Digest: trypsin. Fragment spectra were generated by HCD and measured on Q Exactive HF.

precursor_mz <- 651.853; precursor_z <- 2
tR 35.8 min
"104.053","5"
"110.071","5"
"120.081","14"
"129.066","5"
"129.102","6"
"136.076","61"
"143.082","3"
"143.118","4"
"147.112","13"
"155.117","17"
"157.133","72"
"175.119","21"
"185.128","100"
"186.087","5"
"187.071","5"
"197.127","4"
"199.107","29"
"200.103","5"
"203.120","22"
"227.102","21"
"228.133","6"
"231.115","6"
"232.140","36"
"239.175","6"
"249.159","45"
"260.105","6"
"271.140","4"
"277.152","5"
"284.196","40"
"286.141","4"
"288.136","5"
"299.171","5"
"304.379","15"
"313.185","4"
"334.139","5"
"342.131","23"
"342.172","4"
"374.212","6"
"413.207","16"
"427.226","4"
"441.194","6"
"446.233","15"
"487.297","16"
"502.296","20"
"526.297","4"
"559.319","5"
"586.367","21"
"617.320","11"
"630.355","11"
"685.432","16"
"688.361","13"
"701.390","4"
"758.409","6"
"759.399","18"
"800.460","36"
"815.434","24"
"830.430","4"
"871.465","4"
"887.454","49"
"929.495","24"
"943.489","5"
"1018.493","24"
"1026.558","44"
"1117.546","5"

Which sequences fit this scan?
1. YLPEDVVLQAR (0.98)

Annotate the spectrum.
136.076  imm(Y)
249.159  a2
1026.558  y9
800.460  y7
929.495  b8
342.131  int. PED
175.119  y1
586.367  y5
685.432  y6
487.297  y4
374.212  b3
441.194  int. PEDV
277.152  b2
313.185  int. LQA
Probably co-isolated: AIVMGAAADGNALK, charge 2, m/z 651.35; its peaks: y1 147.112, b2 185.128, b3 284.196, y5 502.296, y6 617.320, y7 688.361, y8 759.399, y9 830.430, y10 887.454, y11 1018.493